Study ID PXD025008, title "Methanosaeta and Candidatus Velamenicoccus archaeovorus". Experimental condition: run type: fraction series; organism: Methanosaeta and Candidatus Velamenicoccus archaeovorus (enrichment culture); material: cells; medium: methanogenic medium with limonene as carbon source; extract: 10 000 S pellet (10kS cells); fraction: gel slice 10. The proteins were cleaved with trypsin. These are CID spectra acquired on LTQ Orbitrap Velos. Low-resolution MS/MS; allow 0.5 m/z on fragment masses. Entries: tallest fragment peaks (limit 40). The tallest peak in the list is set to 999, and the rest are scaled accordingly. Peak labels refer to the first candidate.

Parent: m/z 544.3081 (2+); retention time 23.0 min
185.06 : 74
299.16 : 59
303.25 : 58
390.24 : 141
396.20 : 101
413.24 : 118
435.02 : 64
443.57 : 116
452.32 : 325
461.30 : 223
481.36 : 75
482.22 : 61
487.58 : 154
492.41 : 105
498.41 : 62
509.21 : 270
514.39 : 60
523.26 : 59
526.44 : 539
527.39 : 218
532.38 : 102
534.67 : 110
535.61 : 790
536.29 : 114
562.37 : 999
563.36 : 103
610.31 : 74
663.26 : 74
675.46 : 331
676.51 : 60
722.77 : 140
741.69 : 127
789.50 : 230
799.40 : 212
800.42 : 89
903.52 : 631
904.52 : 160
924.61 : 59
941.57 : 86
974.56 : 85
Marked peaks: b(2) (185.06) | b(3) (299.16) | y(3) (303.25) | y(4) (390.24) | b(4)-NH3 (396.20) | b(4) (413.24) | y(9) 2+ (452.32) | y(5) (461.30) | a(5) (498.41) | b(5)-NH3 (509.21) | b(5) (526.44) | b(5) isotope (527.39) | prec-H2O 2+ (535.61) | prec-NH3 2+ (536.29) | y(6) (562.37) | y(6) isotope (563.36) | b(6)-NH3 (610.31) | y(7) (675.46) | y(7) isotope (676.51) | y(8) (789.50) | y(9) (903.52) | y(9) isotope (904.52) | b(10)-NH3 (924.61) | b(10) (941.57) | y(10) (974.56)
Call: LANNLTASGVK
Conf.: very strong, 99%
Modified residues: none
Backbone bonds with an ion: 9 of 10
Precursor neutral mass: 1086.602 Da
Stretches of unproven order: G9-V10